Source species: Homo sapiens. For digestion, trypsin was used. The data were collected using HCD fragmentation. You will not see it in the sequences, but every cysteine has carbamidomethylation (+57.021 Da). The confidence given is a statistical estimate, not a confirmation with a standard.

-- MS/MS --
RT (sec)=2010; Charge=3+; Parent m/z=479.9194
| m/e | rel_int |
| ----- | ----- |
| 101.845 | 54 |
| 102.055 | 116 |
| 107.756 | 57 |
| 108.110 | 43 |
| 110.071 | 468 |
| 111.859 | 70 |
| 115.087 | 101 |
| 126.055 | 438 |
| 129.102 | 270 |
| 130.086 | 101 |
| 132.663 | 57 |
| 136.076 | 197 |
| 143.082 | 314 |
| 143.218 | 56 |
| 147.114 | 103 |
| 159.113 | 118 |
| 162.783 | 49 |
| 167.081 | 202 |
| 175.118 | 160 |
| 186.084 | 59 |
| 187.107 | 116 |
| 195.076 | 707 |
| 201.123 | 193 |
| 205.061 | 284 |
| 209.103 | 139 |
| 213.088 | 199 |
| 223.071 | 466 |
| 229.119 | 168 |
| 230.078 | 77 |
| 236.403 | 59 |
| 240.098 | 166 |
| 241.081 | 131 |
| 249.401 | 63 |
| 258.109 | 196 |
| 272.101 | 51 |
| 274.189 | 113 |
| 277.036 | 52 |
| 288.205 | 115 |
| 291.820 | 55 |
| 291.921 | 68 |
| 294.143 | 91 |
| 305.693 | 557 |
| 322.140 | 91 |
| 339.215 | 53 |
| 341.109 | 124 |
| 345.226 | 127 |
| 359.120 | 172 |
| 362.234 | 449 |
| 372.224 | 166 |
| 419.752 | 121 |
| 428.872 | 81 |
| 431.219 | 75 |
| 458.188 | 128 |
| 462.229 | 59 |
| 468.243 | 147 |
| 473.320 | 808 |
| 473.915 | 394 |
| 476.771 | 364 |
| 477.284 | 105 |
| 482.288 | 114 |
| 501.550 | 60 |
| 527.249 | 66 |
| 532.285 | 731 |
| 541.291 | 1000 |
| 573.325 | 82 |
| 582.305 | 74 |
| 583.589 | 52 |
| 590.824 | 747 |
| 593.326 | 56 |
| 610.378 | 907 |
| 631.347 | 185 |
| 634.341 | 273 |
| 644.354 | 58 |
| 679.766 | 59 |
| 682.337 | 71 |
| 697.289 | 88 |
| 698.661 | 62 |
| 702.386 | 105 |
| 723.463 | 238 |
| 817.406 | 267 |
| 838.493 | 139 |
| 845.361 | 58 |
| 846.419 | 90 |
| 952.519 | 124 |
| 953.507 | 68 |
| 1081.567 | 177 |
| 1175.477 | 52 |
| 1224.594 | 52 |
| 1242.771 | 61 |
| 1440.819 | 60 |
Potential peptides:
1) [Acetyl]-QSVENDIHGLRK, almost certain, 99%
Modified residues: acetylation on the N-terminus; Elemental formula: C60H100N20O21; Theoretical neutral mass: 1436.7372 Da; Matched intensity: 61%; Bond coverage: 9 of 11; Protein's organism: Homo sapiens; Observed mass: 1436.736 Da
Labelled peaks:
y9^2+: 541.29
y5: 610.38
y4: 473.32
y10^2+: 590.82
y9-H2O^2+: 532.29
y5^2+: 305.69
immonium H: 110.07
y6^2+: 362.23
prec-H2O^3+: 473.92
y8^2+: 476.77
a1: 143.08
y11^2+: 634.34
y1-H2O: 129.10
y6: 723.46
b2: 258.11
VE-CO internal: 201.12
y9: 1081.57
END internal: 359.12
VE internal: 229.12
b2-H2O: 240.10
y7: 838.49
b2-NH3: 241.08
VEND internal: 458.19
END-H2O internal: 341.11
y8: 952.52
y7^2+: 419.75
SV-CO internal: 159.11
SV internal: 187.11
immonium E: 102.06
y1: 147.11
y1-NH3: 130.09
b6-H2O: 697.29
ND internal: 230.08
y10-NH3^2+: 582.31